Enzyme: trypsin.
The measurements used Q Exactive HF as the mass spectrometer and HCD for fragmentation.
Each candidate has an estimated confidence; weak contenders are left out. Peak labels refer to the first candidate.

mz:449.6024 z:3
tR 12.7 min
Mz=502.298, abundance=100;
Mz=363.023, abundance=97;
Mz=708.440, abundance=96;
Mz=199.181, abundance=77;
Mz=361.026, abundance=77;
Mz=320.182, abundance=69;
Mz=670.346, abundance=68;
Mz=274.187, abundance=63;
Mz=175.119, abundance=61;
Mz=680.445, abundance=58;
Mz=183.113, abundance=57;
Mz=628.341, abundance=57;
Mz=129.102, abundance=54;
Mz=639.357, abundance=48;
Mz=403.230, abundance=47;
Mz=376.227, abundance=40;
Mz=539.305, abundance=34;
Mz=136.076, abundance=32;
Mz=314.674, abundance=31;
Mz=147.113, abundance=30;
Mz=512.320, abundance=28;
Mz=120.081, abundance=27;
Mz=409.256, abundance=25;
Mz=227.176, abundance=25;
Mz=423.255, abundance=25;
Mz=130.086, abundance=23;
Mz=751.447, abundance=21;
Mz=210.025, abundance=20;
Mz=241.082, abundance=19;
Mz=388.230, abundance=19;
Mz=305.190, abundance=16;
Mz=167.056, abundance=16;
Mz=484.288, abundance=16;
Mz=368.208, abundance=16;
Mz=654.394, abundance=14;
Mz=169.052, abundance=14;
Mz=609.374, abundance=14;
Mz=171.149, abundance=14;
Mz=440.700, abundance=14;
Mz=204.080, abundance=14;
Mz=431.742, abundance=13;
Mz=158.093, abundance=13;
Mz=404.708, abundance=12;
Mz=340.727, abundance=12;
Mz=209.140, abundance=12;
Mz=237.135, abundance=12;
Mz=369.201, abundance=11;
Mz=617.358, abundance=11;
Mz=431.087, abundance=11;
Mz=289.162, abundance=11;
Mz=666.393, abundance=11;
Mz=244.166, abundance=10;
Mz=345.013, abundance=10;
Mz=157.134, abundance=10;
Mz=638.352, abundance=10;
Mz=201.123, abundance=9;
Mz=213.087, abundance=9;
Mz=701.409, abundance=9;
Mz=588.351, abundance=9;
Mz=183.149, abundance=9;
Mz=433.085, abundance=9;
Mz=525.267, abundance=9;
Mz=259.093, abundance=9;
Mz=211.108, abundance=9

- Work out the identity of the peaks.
  y1-NH3 at 158.093, y1 at 175.119, a2 at 199.181, b2 at 227.176, y2 at 274.187, b5²⁺ at 305.190, y5²⁺ at 320.182, y3 at 403.230, b7²⁺ at 423.255, y4-H2O at 484.288, y4 at 502.298, b4 at 512.320, b5 at 609.374, y10²⁺ at 617.358, y5 at 639.357, a6 at 680.445, b6 at 708.440

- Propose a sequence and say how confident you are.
  LLREPVHVEVR, 99%

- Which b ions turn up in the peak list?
  b2, b4, b5, b6 and b7.

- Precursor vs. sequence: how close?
  The expected m/z is 449.6016, making the error +1.7 ppm.